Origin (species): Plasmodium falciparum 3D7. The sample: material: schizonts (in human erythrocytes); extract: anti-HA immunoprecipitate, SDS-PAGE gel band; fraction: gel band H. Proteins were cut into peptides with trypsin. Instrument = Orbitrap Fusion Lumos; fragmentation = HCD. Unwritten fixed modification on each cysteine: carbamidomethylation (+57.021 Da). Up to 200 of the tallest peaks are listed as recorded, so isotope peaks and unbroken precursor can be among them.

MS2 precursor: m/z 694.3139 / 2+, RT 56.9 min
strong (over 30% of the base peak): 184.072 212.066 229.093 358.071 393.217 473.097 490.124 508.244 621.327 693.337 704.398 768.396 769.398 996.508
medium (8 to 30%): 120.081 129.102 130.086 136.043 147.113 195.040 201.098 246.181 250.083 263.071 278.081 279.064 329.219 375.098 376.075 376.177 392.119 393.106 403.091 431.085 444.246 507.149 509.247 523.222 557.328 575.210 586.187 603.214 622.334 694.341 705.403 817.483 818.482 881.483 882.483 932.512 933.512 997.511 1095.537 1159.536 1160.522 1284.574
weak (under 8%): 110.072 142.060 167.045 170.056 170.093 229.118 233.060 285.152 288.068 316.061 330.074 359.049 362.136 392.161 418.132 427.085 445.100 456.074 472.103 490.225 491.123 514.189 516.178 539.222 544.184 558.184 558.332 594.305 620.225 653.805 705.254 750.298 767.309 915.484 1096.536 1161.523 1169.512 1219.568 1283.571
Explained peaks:
  147.113 y1+ +K
  246.181 y2+ +V
  393.217 y3+ +M(ox)
  508.244 y4+ +D
  621.327 y5+ +I
  768.396 y6+ +F
  881.483 y7+ +L
  996.508 y8+ +D
  1159.536 y9+ +M(diox)
  229.093 b2+ +NN
  507.149 b4+ +M(diox)D
  767.309 b6+ +LF
  129.102 y1-H2O+
  130.086 y1-NH3+
  329.219 y3-CH4SO+
  444.246 y4-CH4SO+
  557.328 y5-CH4SO+
  704.398 y6-CH4SO+
  817.483 y7-CH4SO+
  932.512 y8-CH4SO+
  1095.537 y9-CH4SO+
  212.066 b2-NH3+
  375.098 b3-NH3+
  490.124 b4-NH3+
  201.098 a2+
  229.118 int. DL
  250.083 int. NM(diox)-CO
  263.071 int. DM(ox)
  278.081 int. NM(diox)
  279.064 int. M(diox)D
  362.136 int. DM(ox)V
  393.106 int. NM(diox)D
  523.222 int. FIDM(ox)
  120.081 immonium F
  491.123 b4-NH3+ isotope
  509.247 y4+ isotope
  558.332 y5-CH4SO+ isotope
  622.334 y5+ isotope
  705.403 y6-CH4SO+ isotope
  769.398 y6+ isotope
  818.482 y7-CH4SO+ isotope
  882.483 y7+ isotope
  933.512 y8-CH4SO+ isotope
  997.511 y8+ isotope
  1096.536 y9-CH4SO+ isotope
Candidate sequences: {"NNM(diox)DLFIDM(ox)VK": "90%"}
Modified residues: dioxidation on M3 and oxidation on M9
Error: -1.9 ppm
Share of listed intensity explained: 69%
Bond coverage: 9 of 10
Protein match: Serine-repeat antigen protein 6 (SERA6, Q9TY96)
Position in protein: 761-771
Protein's organism: Plasmodium falciparum
Order not shown by the fragments: none